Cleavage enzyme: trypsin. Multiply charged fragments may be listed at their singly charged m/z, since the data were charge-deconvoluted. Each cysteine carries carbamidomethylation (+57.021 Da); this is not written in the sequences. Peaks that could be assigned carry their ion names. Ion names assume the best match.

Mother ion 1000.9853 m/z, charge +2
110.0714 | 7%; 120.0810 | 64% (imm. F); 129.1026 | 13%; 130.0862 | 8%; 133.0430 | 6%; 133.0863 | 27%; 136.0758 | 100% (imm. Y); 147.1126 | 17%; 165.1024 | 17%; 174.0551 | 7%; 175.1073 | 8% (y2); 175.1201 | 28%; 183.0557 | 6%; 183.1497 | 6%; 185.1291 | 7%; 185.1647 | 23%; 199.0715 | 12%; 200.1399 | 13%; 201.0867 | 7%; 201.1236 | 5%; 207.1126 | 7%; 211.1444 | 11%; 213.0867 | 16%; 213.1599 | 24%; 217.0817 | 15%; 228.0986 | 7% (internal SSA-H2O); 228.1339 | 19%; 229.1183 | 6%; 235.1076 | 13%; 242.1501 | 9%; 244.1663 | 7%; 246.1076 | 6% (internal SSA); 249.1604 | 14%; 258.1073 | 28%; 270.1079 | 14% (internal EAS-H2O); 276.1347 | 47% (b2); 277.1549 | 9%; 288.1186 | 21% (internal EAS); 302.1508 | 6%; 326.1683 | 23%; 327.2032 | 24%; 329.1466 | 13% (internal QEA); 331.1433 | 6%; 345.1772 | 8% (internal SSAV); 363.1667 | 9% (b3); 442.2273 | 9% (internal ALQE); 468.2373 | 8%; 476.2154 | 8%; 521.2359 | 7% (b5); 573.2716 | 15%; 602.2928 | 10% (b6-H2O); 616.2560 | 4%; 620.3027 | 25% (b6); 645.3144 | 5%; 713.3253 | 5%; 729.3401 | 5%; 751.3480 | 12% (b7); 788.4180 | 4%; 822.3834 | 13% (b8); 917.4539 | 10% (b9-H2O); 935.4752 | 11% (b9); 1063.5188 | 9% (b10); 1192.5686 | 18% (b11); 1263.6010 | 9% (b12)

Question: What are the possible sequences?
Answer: FQSSAVMALQEASEAYLVG - near certain

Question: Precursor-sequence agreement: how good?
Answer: Theory gives m/z 1000.9853; the error is then 0.0 ppm.